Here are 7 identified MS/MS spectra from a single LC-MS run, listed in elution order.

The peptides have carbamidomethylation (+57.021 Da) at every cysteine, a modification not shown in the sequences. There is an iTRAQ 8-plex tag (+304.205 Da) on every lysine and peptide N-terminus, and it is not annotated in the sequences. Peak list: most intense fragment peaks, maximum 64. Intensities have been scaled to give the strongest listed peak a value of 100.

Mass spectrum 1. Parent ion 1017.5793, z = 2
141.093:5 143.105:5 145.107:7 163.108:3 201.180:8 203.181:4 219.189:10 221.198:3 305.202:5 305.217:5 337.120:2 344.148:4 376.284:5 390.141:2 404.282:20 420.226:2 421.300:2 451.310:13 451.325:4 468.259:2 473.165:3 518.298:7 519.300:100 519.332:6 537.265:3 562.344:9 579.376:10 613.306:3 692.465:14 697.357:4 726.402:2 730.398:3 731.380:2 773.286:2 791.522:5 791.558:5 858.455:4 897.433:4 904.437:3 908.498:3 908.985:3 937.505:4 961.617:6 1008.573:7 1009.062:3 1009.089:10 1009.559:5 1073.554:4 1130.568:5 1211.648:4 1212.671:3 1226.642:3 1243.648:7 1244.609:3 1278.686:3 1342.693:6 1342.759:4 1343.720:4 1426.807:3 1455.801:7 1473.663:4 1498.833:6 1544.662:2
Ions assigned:
m/z 451.325: y1
m/z 579.376: y2
m/z 692.465: y3
m/z 791.522: y4
m/z 961.617: y6
m/z 404.282: b1
m/z 519.300: b2
m/z 730.398: b4
m/z 858.455: b5
m/z 1073.554: b7
m/z 1130.568: b8
m/z 1243.648: b9
m/z 1342.759: b10
m/z 1455.801: b11
m/z 562.344: y2-17
m/z 1498.833: y11-17
m/z 1226.642: b9-17
m/z 376.284: a1
m/z 1008.573: precursor-18^2
m/z 1009.089: precursor-17^2
m/z 344.148: int. QNT
m/z 1009.062: precursor-18^2+i
m/z 1009.559: precursor-18^2+2i
Assignment: VDPNQNTGIVIQK (0.99)
Formula: C75[13C]14H152N24[15N]2O27; Precursor mass error: -14.3 ppm; Matched intensity: 60%; Measured neutral mass: 2033.144 Da; Residues whose order the peaks leave open: P3-N4, N6-T7

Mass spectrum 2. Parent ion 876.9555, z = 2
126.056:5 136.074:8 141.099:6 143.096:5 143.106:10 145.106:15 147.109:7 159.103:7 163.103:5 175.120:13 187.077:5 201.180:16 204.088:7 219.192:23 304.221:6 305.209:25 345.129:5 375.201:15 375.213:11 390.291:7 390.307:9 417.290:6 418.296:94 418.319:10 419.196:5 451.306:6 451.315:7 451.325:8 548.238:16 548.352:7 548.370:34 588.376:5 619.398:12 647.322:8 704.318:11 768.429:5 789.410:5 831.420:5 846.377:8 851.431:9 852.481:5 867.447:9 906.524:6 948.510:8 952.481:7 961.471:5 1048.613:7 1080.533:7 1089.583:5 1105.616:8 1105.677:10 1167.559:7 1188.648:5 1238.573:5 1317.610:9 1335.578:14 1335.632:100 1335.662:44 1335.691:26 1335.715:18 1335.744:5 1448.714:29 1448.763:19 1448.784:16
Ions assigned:
m/z 175.120: y1
m/z 375.201: y3
m/z 789.410: y7
m/z 952.481: y8
m/z 1080.533: y9
m/z 1167.559: y10
m/z 1238.573: y11
m/z 1335.662: y12
m/z 418.296: b1
m/z 1317.610: y12-18
m/z 390.307: a1
m/z 136.074: imm Y
m/z 305.209: cleaved tag
Assignment: LPASQYSVLDAER (0.99)
Formula: C70[13C]7H125N20[15N]O25; Precursor mass error: -22.6 ppm; Matched intensity: 29%; Measured neutral mass: 1751.896 Da; Residues whose order the peaks leave open: S7-D10, A11-E12

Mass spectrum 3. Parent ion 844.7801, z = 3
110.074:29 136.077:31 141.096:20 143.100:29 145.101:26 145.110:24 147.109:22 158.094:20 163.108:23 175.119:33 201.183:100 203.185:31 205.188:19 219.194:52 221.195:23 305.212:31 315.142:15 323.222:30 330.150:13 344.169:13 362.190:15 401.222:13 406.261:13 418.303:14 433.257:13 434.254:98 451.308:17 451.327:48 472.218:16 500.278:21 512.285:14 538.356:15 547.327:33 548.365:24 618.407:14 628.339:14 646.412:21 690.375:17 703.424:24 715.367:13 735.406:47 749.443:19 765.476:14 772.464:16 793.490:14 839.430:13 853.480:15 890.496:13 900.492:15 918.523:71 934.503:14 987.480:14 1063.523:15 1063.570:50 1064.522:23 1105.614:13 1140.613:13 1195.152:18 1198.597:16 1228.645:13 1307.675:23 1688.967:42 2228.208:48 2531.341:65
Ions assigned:
m/z 175.119: y1
m/z 749.443: y6
m/z 1063.570: y9
m/z 434.254: b1
m/z 547.327: b2
m/z 646.412: b3
m/z 793.490: b4
m/z 735.406: b7^2
m/z 158.094: y1-17
m/z 1064.522: b13-18^2
m/z 2228.208: b14-17
m/z 406.261: a1
m/z 618.407: a3
m/z 765.476: a4
m/z 136.077: imm Y
m/z 305.212: cleaved tag
Assignment: ELVFKEDGQEYAQVLR (0.90)
Formula: C100[13C]14H182N28[15N]2O34; Precursor mass error: -26.1 ppm; Matched intensity: 31%; Measured neutral mass: 2531.318 Da; Residues whose order the peaks leave open: K5-D7, G8-E10, Y11-L15

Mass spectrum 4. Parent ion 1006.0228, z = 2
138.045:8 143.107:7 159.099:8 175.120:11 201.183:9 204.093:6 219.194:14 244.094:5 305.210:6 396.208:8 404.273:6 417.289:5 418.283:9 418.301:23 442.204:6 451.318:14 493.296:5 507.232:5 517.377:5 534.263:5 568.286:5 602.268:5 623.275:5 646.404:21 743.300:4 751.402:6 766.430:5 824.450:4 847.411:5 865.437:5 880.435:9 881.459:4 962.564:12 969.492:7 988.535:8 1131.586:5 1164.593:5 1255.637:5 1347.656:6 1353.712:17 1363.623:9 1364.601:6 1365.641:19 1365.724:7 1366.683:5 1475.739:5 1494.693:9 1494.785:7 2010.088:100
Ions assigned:
m/z 175.120: y1
m/z 751.402: y7
m/z 880.435: y8
m/z 1365.641: y13
m/z 1494.693: y14
m/z 418.301: b1
m/z 517.377: b2
m/z 646.404: b3
m/z 1131.586: b8
m/z 1347.656: b10
m/z 305.210: cleaved tag
Assignment: IVEPTTADESALSAFR (0.90)
Formula: C81[13C]7H143N22[15N]O30; Precursor mass error: -13.2 ppm; Matched intensity: 25%; Measured neutral mass: 2010.031 Da; Residues whose order the peaks leave open: P4-D8, A11-F15

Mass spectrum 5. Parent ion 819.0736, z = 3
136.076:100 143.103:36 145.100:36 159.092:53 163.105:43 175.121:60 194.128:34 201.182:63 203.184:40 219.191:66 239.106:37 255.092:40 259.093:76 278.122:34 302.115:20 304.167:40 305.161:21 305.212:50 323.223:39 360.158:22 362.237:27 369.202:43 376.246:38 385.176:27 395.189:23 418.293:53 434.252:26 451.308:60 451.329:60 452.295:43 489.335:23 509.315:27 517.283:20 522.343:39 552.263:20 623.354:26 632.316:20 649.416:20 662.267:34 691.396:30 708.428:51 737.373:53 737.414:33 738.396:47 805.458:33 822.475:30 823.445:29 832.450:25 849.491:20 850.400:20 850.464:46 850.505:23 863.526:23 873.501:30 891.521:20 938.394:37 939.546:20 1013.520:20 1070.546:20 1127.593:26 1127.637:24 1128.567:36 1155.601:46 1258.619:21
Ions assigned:
m/z 451.308: y1
m/z 522.343: y2
m/z 708.428: y3
m/z 823.445: y4
m/z 452.295: b1
m/z 509.315: b2
m/z 623.354: b3
m/z 737.373: b4
m/z 850.464: b5
m/z 1013.520: b6
m/z 1070.546: b7
m/z 1127.593: b8
m/z 1258.619: b9
m/z 691.396: y3-17
m/z 805.458: y4-18
m/z 832.450: b5-18
m/z 822.475: a5
m/z 136.076: imm Y
m/z 159.092: imm W
m/z 305.212: cleaved tag
Assignment: FGNNIYGGMQFVDWAK (0.99)
Formula: C100[13C]14H167N27[15N]2O29S; Precursor mass error: -25.5 ppm; Matched intensity: 34%; Measured neutral mass: 2454.199 Da; Residues whose order the peaks leave open: Q10-V12

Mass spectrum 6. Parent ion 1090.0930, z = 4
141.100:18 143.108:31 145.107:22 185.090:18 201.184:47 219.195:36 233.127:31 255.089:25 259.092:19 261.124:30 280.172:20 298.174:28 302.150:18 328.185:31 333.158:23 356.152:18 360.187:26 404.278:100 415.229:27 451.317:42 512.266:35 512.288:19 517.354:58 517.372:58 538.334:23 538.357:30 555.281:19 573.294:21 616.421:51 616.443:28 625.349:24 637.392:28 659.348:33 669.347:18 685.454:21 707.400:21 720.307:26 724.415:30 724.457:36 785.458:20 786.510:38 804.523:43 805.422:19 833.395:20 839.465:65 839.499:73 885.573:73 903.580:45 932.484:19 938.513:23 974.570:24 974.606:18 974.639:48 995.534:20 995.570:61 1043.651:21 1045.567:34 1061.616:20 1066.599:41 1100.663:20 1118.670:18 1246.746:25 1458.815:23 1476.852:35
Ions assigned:
m/z 451.317: y1
m/z 538.357: y2
m/z 724.457: y4
m/z 404.278: b1
m/z 517.372: b2
m/z 616.443: b3
m/z 804.523: b5
m/z 903.580: b6
m/z 974.606: b7
m/z 1061.616: b8
m/z 1118.670: b9
m/z 1246.746: b10
m/z 1476.852: b12
m/z 707.400: y4-17
m/z 685.454: b4-18
m/z 786.510: b5-18
m/z 885.573: b6-18
m/z 1043.651: b8-18
m/z 1100.663: b9-18
m/z 1458.815: b12-18
m/z 280.172: int. PSI-18
m/z 298.174: int. PSI
m/z 328.185: int. DLV
m/z 415.229: int. SDLV
Assignment: VIVSTVASGQTEPYVGTSDLVLFPSIVDIAGVNSVSK (0.90)
Formula: C182[13C]14H322N46[15N]2O62; Precursor mass error: -11.5 ppm; Matched intensity: 40%; Protein: Uncharacterized protein (Ahy_A01g004804, A0A445EXA4); Measured neutral mass: 4356.343 Da; Residues whose order the peaks leave open: S4-T5, T11-E12, P13-N33, S34-V35

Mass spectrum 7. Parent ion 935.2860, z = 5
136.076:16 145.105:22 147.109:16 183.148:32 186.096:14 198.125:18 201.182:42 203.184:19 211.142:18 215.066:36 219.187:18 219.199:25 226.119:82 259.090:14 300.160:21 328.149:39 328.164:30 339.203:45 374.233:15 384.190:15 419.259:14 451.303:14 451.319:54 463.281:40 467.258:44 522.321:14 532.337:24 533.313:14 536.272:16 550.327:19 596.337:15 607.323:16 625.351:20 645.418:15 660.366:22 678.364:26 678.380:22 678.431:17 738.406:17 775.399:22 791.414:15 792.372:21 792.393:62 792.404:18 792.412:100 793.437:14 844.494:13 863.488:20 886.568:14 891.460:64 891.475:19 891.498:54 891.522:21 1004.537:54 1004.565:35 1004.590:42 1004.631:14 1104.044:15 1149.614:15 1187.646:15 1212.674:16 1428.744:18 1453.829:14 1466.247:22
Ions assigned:
m/z 451.319: y1
m/z 678.431: y4
m/z 1453.829: y10
m/z 1104.044: y16^2
m/z 1466.247: y23^2
m/z 463.281: b2
m/z 550.327: b3
m/z 678.380: b4
m/z 792.412: b5
m/z 891.475: b6
m/z 1004.565: b7
m/z 533.313: y7-18^2
m/z 660.366: b4-18
m/z 775.399: b5-17
m/z 1212.674: b9-17
m/z 522.321: a3
m/z 863.488: a6
m/z 339.203: int. IPQ
m/z 467.258: int. PQLQ
m/z 596.337: int. PLVGQT
m/z 136.076: imm Y
Assignment: SASQNVIPQLQSALPLVGQTEFNTFEDVRDLYEGGIK (0.90)
Formula: C194[13C]14H331N53[15N]2O66; Precursor mass error: -15.2 ppm; Matched intensity: 35%; Protein: Lipoxygenase (Ahy_B09g095845, A0A444XH89); Measured neutral mass: 4671.394 Da; Residues whose order the peaks leave open: S1-A2, P8-L14, P15-E21, F22-D27, V28-E33, G34-I36

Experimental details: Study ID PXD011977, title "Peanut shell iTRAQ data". The specimen is from Arachis hypogaea. Experimental condition: run type: fraction series; material: shell; extract: high-pH reversed-phase peptide fraction; itraq channels: mixed treatment conditions. Proteolytic enzyme: trypsin. Instrument used: TripleTOF 5600.